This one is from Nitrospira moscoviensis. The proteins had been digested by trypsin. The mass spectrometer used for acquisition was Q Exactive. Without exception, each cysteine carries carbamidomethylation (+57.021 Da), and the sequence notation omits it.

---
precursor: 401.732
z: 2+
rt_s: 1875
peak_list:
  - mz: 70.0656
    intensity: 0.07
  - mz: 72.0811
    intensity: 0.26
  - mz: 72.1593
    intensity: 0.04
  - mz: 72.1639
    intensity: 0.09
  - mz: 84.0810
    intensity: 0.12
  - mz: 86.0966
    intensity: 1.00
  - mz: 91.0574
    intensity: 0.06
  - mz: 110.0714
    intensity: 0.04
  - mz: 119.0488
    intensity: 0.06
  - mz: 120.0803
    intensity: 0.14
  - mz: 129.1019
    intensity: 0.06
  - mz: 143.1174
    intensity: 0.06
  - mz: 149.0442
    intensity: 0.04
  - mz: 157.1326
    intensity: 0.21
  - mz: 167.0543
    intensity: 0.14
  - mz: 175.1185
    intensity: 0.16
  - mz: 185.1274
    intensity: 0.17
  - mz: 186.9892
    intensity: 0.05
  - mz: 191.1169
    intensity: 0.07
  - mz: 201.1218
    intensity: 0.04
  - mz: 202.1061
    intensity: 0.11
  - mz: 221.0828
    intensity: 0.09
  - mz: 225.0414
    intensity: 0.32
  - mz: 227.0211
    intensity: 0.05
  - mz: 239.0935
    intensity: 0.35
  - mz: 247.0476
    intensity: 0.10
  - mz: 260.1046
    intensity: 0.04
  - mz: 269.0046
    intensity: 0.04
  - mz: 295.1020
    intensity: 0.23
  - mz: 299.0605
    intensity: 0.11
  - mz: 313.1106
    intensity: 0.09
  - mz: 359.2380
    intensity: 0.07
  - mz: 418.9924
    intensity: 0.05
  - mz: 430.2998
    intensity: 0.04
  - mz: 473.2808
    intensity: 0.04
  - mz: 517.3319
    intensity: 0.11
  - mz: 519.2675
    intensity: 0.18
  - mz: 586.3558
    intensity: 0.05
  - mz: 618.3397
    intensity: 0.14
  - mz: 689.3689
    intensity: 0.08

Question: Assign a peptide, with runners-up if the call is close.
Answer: LAVCLAR (99%)

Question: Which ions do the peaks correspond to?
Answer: 86.0966 -> L/I immonium; 72.0811 -> V immonium; 157.1326 -> a2; 519.2675 -> y4; 185.1274 -> b2; 175.1185 -> y1; 618.3397 -> y5; 689.3689 -> y6; 359.2380 -> y3; 260.1046 -> VC internal

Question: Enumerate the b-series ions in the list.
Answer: b2.